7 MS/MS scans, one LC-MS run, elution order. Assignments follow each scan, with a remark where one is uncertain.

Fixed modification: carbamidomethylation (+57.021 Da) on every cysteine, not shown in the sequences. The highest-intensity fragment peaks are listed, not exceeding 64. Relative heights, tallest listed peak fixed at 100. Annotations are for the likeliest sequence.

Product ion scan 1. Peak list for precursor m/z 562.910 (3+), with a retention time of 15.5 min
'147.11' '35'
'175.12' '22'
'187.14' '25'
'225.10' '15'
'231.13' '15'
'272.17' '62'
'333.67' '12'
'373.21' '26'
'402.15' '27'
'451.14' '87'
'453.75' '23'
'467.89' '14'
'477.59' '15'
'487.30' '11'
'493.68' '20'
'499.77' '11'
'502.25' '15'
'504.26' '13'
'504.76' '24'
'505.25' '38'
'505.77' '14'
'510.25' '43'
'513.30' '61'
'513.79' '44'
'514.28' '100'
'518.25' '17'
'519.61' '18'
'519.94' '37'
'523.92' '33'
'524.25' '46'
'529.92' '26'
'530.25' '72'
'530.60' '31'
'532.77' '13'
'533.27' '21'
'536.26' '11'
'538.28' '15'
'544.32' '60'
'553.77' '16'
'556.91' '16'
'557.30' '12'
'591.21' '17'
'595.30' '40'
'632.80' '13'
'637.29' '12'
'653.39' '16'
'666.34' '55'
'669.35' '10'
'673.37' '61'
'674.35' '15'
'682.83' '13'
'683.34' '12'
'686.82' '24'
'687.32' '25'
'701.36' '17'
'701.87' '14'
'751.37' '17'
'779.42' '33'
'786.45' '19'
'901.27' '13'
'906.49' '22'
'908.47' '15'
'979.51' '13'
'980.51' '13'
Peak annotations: 451.14 -> b7²⁺, 530.25 -> prec-H3PO4³⁺, 673.37 -> y6, 544.32 -> y5, 402.15 -> b7-H3PO4²⁺, 175.12 -> y1, 786.45 -> y7, 591.21 -> b5-H3PO4, 225.10 -> b2, 682.83 -> y12-H3PO4²⁺, 901.27 -> b7, 487.30 -> y4, 499.77 -> y9²⁺
Proposed peptides:
1. SHCHS[Phospho]PDIEGLQAR (confident)

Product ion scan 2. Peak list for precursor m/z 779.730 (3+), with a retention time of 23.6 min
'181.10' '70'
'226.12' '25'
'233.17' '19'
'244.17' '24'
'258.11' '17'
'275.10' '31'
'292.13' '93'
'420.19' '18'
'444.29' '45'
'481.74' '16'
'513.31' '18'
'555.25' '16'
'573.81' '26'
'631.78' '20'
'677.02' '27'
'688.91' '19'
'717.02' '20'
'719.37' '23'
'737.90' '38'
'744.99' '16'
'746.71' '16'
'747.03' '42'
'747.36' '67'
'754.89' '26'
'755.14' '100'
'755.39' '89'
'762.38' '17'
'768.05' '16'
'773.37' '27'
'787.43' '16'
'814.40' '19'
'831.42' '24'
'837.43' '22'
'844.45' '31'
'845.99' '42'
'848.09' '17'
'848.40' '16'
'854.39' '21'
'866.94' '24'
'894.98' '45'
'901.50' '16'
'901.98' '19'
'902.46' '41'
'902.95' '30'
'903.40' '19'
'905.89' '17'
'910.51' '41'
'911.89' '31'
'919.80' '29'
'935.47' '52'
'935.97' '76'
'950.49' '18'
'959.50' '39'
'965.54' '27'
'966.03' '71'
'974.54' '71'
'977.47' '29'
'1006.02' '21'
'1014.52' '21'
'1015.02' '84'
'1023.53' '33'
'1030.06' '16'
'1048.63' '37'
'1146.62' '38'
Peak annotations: 292.13 -> b2, 1015.02 -> y18-NH3²⁺, 974.54 -> y18-H3PO4²⁺, 894.98 -> y16²⁺, 444.29 -> y4, 845.99 -> y16-H3PO4²⁺, 910.51 -> y17-H3PO4²⁺, 959.50 -> y17²⁺, 737.90 -> y13²⁺, 1146.62 -> y10, 1048.63 -> y10-H3PO4, 1023.53 -> y18²⁺, 844.45 -> y15²⁺, 275.10 -> b2-NH3, 573.81 -> y10²⁺, 1014.52 -> y18-H2O²⁺, 688.91 -> y13-H3PO4²⁺, 420.19 -> b3, 513.31 -> y5-H3PO4, 950.49 -> y17-H2O²⁺, 787.43 -> y14²⁺
Proposed peptides:
1. YQQETNVSQLPGRPKS[Phospho]PLSK (fairly confident)

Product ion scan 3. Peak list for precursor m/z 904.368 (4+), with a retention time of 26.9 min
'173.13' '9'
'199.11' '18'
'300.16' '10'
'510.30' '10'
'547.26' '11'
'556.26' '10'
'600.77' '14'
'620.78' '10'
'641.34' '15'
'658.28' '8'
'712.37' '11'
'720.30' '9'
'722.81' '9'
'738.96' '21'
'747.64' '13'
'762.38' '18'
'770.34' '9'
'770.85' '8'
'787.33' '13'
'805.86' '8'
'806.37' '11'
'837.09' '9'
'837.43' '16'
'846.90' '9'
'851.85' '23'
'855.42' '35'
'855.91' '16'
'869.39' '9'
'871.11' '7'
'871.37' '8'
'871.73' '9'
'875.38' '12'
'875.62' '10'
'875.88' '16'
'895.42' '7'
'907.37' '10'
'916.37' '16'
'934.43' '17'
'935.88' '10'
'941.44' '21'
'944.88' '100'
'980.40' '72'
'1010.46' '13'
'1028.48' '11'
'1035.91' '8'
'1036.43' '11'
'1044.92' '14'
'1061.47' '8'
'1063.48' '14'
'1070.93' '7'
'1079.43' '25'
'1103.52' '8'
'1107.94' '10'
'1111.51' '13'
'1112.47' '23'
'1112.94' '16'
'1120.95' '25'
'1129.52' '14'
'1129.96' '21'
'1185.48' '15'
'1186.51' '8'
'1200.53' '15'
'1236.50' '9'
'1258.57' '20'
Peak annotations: 944.88 -> y16²⁺, 980.40 -> y17²⁺, 1079.43 -> y19-H3PO4²⁺, 851.85 -> y14²⁺, 1129.96 -> y20-H3PO4²⁺, 941.44 -> b9, 1258.57 -> b12, 199.11 -> b2, 762.38 -> y6, 934.43 -> y8, 916.37 -> y15²⁺, 1200.53 -> y10, 641.34 -> b6, 1129.52 -> b11, 1044.92 -> y18²⁺, 600.77 -> y10²⁺, 1063.48 -> y9, 1010.46 -> b10-H2O, 1111.51 -> b11-H2O, 787.33 -> y13²⁺, 1028.48 -> b10, 712.37 -> b7, 510.30 -> b5, 907.37 -> y15-H2O²⁺, 300.16 -> b3, 935.88 -> y16-H2O²⁺, 722.81 -> y12²⁺, 1035.91 -> y18-H2O²⁺, 658.28 -> y11²⁺
Proposed peptides:
1. TPTPLMANDSTETS[Phospho]EAGEEEEDHEGDSENKER (leaning)
2. TPTPLMANDSTET[Phospho]SEAGEEEEDHEGDSENKER (doubtful)
3. TPTPLMANDS[Phospho]TETSEAGEEEEDHEGDSENKER (doubtful)
4. TPTPLMANDST[Phospho]ETSEAGEEEEDHEGDSENKER (doubtful)

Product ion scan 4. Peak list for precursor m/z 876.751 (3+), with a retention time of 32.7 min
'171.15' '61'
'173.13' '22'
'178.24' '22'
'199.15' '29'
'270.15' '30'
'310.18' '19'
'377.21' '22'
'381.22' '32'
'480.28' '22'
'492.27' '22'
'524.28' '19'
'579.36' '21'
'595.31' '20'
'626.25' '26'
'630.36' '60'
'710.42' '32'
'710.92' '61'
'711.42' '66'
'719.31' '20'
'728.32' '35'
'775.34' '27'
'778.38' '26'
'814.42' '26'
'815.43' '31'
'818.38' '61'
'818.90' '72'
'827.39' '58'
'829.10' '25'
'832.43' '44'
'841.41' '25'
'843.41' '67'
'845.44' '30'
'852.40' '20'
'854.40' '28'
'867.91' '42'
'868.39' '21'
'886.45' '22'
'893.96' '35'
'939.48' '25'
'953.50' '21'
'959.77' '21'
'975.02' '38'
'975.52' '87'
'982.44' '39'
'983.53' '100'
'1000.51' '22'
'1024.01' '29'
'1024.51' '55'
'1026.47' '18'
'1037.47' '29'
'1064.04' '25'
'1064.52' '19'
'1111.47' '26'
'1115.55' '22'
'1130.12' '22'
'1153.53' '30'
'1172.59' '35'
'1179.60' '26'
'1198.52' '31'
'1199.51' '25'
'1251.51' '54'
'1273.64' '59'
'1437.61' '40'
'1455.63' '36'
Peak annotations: 983.53 -> y10, 630.36 -> y6, 893.96 -> y19-H3PO4²⁺, 815.43 -> y8, 845.44 -> y18-H3PO4²⁺, 841.41 -> b10, 1064.04 -> y23-H3PO4²⁺, 492.27 -> y10²⁺, 1064.52 -> y22²⁺
Proposed peptides:
1. SSGATPVSGPPPPSAS[Phospho]STPAGQPTAVSR (doubtful)
2. SSGATPVSGPPPPSASS[Phospho]TPAGQPTAVSR (doubtful)
3. SSGATPVSGPPPPSASST[Phospho]PAGQPTAVSR (doubtful)
4. SSGATPVSGPPPPS[Phospho]ASSTPAGQPTAVSR (doubtful)

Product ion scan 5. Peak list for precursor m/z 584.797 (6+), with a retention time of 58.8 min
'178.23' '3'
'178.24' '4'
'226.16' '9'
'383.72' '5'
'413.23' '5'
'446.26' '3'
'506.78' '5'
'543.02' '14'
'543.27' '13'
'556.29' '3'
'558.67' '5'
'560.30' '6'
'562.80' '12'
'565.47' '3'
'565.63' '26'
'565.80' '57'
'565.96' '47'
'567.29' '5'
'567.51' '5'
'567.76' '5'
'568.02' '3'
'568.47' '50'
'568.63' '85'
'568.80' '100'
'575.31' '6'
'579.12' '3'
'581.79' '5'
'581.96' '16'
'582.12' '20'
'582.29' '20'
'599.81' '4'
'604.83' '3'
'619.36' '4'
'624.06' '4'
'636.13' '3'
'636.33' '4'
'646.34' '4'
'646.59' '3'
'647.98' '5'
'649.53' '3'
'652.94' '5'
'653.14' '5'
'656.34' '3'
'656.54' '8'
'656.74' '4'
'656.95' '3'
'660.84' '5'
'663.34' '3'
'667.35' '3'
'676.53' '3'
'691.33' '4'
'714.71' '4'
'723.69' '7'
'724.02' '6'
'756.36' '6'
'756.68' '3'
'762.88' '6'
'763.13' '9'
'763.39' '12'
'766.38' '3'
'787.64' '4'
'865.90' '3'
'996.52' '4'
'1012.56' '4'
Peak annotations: 568.80 -> prec-H3PO4⁶⁺+2i, 568.63 -> prec-H3PO4⁶⁺+i, 568.47 -> prec-H3PO4⁶⁺, 582.29 -> prec-NH3⁶⁺+2i, 582.12 -> prec-NH3⁶⁺+i, 581.96 -> prec-NH3⁶⁺, 575.31 -> y5, 756.36 -> y18³⁺, 506.78 -> b9²⁺, 581.79 -> prec-H2O⁶⁺, 413.23 -> y7²⁺, 383.72 -> b7²⁺, 619.36 -> b11²⁺, 1012.56 -> b9, 865.90 -> y14-H3PO4²⁺, 656.34 -> b17³⁺, 446.26 -> y4
Proposed peptides:
1. KTKPSSHFVPKPIEVCMYREPS[Phospho]LHEIGEK (leaning)
2. KTKPSSHFVPKPIEVCMY[Phospho]REPSLHEIGEK (doubtful)

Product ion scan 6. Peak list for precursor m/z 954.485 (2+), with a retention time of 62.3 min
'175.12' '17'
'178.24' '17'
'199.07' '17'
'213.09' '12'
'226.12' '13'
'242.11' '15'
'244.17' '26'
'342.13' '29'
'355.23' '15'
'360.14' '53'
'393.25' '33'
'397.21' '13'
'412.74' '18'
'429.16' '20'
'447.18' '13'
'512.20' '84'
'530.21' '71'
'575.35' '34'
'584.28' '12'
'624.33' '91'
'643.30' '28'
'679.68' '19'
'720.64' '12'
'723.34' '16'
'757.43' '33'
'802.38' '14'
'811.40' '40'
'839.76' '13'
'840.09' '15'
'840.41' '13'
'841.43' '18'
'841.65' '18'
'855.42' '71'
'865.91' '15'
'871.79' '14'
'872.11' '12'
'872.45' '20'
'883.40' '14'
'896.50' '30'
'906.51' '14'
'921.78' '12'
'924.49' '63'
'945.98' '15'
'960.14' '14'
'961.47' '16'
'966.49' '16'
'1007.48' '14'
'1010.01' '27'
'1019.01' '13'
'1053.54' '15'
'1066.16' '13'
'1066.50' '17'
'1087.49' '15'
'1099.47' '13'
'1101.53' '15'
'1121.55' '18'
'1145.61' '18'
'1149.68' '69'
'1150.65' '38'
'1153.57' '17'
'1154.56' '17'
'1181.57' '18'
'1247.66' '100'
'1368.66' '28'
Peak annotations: 1247.66 -> b12, 624.33 -> y11²⁺, 855.42 -> b8, 530.21 -> b5-H2O, 1149.68 -> y11-H3PO4, 360.14 -> b3, 575.35 -> y11-H3PO4²⁺, 393.25 -> int. PPVV, 757.43 -> y7-H3PO4, 342.13 -> b3-H2O, 643.30 -> b6-H2O, 244.17 -> y2, 429.16 -> b4-H2O, 945.98 -> prec-NH3²⁺, 1053.54 -> b10, 447.18 -> b4, 213.09 -> b2-H2O
Proposed peptides:
1. [Acetyl]-TSESTLPPVVPPLHS[Phospho]PK (fairly confident)

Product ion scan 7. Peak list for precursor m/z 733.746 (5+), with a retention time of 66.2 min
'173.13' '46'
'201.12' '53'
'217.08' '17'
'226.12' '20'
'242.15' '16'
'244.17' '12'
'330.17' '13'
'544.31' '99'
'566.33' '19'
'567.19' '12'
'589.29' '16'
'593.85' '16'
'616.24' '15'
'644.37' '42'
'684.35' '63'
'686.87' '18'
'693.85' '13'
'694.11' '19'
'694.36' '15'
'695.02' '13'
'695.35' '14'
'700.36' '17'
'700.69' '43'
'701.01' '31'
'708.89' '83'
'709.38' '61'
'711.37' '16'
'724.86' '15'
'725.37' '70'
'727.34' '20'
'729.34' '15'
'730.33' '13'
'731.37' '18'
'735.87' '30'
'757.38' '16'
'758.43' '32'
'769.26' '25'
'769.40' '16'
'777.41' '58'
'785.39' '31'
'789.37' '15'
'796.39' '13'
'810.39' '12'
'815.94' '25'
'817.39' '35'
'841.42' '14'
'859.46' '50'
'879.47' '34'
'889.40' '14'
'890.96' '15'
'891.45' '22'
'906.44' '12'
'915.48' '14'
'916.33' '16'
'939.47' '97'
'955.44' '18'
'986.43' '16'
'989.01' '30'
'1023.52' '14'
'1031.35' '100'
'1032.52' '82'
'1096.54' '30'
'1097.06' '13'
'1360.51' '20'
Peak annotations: 1031.35 -> b9, 544.31 -> y9²⁺, 939.47 -> y16²⁺, 708.89 -> y12²⁺, 1032.52 -> y18²⁺, 201.12 -> int. IS, 859.46 -> y15²⁺, 173.13 -> int. IS-CO, 644.37 -> y11²⁺, 758.43 -> y13²⁺, 989.01 -> y17²⁺, 1096.54 -> y19²⁺, 815.94 -> y14²⁺, 769.26 -> b7, 1360.51 -> b12, 226.12 -> int. PQ, 731.37 -> y19³⁺, 217.08 -> int. SE, 242.15 -> int. IQ, 916.33 -> b8, 593.85 -> y10²⁺, 616.24 -> b11²⁺, 1023.52 -> y18-H2O²⁺, 330.17 -> int. ISE, 730.33 -> prec-NH3⁵⁺, 567.19 -> b5
Proposed peptides:
1. RGS[Phospho]DASDFDISEIQSVCSDVETVPQTHRPVPR (fairly confident)
2. RGSDAS[Phospho]DFDISEIQSVCSDVETVPQTHRPVPR (doubtful)

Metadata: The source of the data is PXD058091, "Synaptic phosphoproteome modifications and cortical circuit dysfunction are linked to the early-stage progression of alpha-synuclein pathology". The specimen is from Mus musculus. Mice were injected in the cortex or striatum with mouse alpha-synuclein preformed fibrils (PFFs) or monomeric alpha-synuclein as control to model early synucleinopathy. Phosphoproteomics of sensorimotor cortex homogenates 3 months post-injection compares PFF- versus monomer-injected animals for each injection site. Peptides were produced with trypsin as the protease. The instrument was Orbitrap Fusion Lumos, and the fragmentation method was HCD.